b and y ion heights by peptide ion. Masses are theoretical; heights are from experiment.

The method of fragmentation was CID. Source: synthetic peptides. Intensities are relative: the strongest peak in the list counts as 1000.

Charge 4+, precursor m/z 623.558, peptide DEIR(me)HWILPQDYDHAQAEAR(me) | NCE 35
707.821 / 1000 <y12 2+>
539.296 / 690 <b8 2+>
472.216 / 490 <y12 3+>
764.363 / 450 <y13 2+>
482.754 / 400 <b7 2+>
426.212 / 290 <b6 2+>
509.911 / 170 <y13 3+>
595.265 / 150 <y10 2+>
665.337 / 140 <b5>
588.310 / 130 <y5>
709.365 / 120 <b11 2+>
820.905 / 120 <y14 2+>
1077.584 / 120 <b8>
537.752 / 110 <y9 2+>
744.687 / 110 <b18 3+>
851.416 / 110 <b6>
611.629 / 90 <b14 3+>
964.500 / 80 <b7>
260.172 / 70 <y2>
659.347 / 70 <y6>
677.994 / 70 <b16 3+>
749.719 / 60 <y18 3+>
848.410 / 60 <b13 2+>
460.251 / 50 <y4>
609.632 / 50 <y15 3+>
398.707 / 40 <y7 2+>
528.278 / 40 <b4>
796.406 / 40 <y7>
389.214 / 30 <y3>
456.220 / 30 <y8 2+>
473.246 / 30 <b11 3+>
527.600 / 30 <b12 3+>
651.851 / 30 <b10 2+>
701.673 / 30 <b17 3+>
189.135 / 20 <y1>
565.942 / 20 <b13 3+>
635.308 / 20 <b15 3+>
712.024 / 20 <y17 3+>
790.896 / 20 <b12 2+>
916.939 / 20 <b14 2+>
245.077 / 10 <b2>
397.179 / 10 <y10 3+>
547.606 / 10 <y14 3+>
768.366 / 10 <b19 3+>
911.433 / 10 <y8>
913.945 / 10 <y15 2+>
982.474 / 10 <y16 2+>
1074.496 / 10 <y9>
1189.523 / 10 <y10>

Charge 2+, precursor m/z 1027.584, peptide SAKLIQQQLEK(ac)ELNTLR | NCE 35
1541.828 / 1000 <y12>
915.526 / 810 <y7>
948.549 / 770 <y15 2+>
1413.770 / 750 <y11>
1044.568 / 740 <y8>
1157.652 / 660 <y9>
1285.711 / 660 <y10>
745.420 / 600 <y6>
1654.912 / 550 <y13>
616.378 / 500 <y5>
1010.599 / 500 <b9>
503.294 / 390 <y4>
513.340 / 350 <b5>
400.255 / 340 <b4>
1139.642 / 340 <b10>
1309.747 / 310 <b11>
1551.874 / 280 <b13>
1438.790 / 260 <b12>
641.398 / 240 <b6>
1767.996 / 220 <y14>
897.515 / 210 <b8>
769.457 / 190 <b7>
389.251 / 120 <y3>
1880.049 / 120 <b16>
1665.917 / 100 <b14>
940.528 / 80 <b16 2+>
984.068 / 60 <y16 2+>
1766.965 / 60 <b15>
883.986 / 50 <b15 2+>
884.502 / 30 <y14 2+>
288.203 / 20 <y2>
579.330 / 20 <y9 2+>
707.388 / 20 <y11 2+>
827.960 / 20 <y13 2+>
643.359 / 10 <y10 2+>
655.377 / 10 <b11 2+>

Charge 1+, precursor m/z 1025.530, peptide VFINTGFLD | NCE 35
892.493 / 1000 <b8>
779.393 / 812 <y7>
666.309 / 321 <y6>
552.266 / 208 <y5>
575.319 / 94 <b5>
632.340 / 76 <b6>
474.271 / 38 <b4>
926.462 / 38 <y8>

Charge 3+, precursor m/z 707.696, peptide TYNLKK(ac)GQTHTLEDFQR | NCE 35
928.984 / 1000 <y15 2+>
751.373 / 780 <y12 2+>
666.321 / 730 <y11 2+>
620.340 / 710 <b5>
450.246 / 660 <y3>
836.420 / 650 <b14 2+>
815.421 / 610 <y13 2+>
908.447 / 530 <y7>
807.400 / 490 <y6>
657.844 / 380 <b11 2+>
607.320 / 310 <b10 2+>
694.315 / 310 <y5>
871.963 / 290 <y14 2+>
565.273 / 250 <y4>
379.161 / 210 <b3>
492.245 / 190 <b4>
790.446 / 190 <b6>
847.467 / 190 <b7>
909.955 / 130 <b15 2+>
265.118 / 120 <b2>
573.781 / 120 <y9 2+>
1045.506 / 120 <y8>
523.257 / 110 <y8 2+>
778.907 / 110 <b13 2+>
973.984 / 100 <b16 2+>
975.526 / 80 <b8>
454.727 / 70 <y7 2+>
1010.516 / 70 <y16 2+>
1146.554 / 70 <y9>
1076.573 / 60 <b9>
310.674 / 50 <b5 2+>
538.790 / 50 <b9 2+>
303.178 / 40 <y2>
404.203 / 40 <y6 2+>
424.237 / 40 <b7 2+>
488.267 / 30 <b8 2+>
637.810 / 30 <y10 2+>
714.386 / 30 <b12 2+>
1331.634 / 30 <y11>
283.140 / 20 <y4 2+>
1213.632 / 20 <b10>
1501.739 / 20 <y12>
347.661 / 10 <y5 2+>

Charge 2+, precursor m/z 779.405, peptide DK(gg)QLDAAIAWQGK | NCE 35
589.309 / 1000 <y5>
959.495 / 580 <y9>
969.500 / 580 <b8>
1072.579 / 480 <y10>
518.272 / 450 <y4>
844.468 / 450 <y8>
1200.637 / 440 <y11>
702.393 / 400 <y6>
721.891 / 330 <y12 2+>
1040.537 / 320 <b9>
714.342 / 310 <b5>
856.416 / 230 <b7>
1226.616 / 230 <b10>
599.315 / 210 <b4>
486.231 / 190 <b3>
332.193 / 160 <y3>
1354.675 / 150 <b11>
358.172 / 140 <b2>
773.430 / 90 <y7>
706.352 / 80 <b12 2+>
600.822 / 30 <y11 2+>
785.379 / 30 <b6>
1411.696 / 30 <b12>
677.841 / 20 <b11 2+>
536.793 / 10 <y10 2+>
613.812 / 10 <b10 2+>

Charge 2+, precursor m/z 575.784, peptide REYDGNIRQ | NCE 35
564.241 / 1000 <b4>
587.326 / 940 <y5>
502.749 / 450 <b8 2+>
735.306 / 140 <b6>
286.151 / 110 <b2>
848.390 / 100 <b7>
865.416 / 70 <y7>
416.262 / 60 <y3>
497.733 / 60 <y8 2+>
702.353 / 60 <y6>
994.459 / 60 <y8>
449.214 / 50 <b3>
303.178 / 20 <y2>
621.263 / 20 <b5>
311.135 / 10 <b5 2+>